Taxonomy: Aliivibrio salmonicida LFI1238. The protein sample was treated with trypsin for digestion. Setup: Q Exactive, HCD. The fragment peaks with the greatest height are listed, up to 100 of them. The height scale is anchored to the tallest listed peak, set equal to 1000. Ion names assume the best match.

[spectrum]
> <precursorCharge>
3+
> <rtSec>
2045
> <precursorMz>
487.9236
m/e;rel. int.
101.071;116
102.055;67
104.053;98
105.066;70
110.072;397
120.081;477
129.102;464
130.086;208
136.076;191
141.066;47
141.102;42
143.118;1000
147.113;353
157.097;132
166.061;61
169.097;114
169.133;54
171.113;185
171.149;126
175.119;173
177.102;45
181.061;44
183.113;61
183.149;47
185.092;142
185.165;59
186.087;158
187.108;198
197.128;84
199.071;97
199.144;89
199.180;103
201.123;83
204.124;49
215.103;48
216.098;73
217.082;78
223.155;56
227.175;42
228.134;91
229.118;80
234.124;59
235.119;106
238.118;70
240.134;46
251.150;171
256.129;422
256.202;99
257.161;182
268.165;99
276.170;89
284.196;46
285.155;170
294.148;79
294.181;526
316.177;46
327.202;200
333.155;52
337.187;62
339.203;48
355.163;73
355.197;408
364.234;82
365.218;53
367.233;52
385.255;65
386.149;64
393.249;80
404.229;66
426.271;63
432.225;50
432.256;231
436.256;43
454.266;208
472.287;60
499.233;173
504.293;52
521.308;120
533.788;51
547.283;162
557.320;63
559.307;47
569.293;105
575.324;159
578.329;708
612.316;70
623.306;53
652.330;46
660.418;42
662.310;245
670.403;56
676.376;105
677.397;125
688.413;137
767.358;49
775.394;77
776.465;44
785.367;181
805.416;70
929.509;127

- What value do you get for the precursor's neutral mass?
  1460.749 Da; that is (m/z − 1.00728) times 3.

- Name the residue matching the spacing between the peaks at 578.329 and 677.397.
  The difference is 99.068, which corresponds to valine (V), residue mass 99.068.

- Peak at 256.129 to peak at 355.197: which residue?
  The spacing of 99.068 matches valine (V), whose residue mass is 99.068.

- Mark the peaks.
  120.08 -> imm(F), 129.10 -> y1-18, 130.09 -> y1-17, 147.11 -> y1, 157.10 -> a2, 185.09 -> b2, 186.09 -> internal GGA, 197.13 -> y3^2, 228.13 -> a3, 238.12 -> b3-18, 256.13 -> b3, 268.17 -> internal PAV, 276.17 -> y2-18, 285.16 -> internal VGGA, 294.18 -> y2, 327.20 -> a4, 337.19 -> b4-18, 339.20 -> y7^2, 355.20 -> b4, 367.23 -> internal PAVV, 393.25 -> y3, 426.27 -> a5, 436.26 -> b5-18, 454.27 -> b5, 521.31 -> y5, 569.29 -> b6, 578.33 -> y6, 652.33 -> b7-18, 677.40 -> y7, 767.36 -> b8-18, 775.39 -> y8-17, 785.37 -> b8

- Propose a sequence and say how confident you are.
  1. SPAVVDTDVGGAVFK (prob. 0.99)
Looks chimeric with: HPVVAALLDDGLSR, 3+, precursor 488.27. Ions: 175.12 -> y1, 235.12 -> b2, 432.26 -> y4, 504.29 -> b5, 547.28 -> y5, 662.31 -> y6, 688.41 -> b7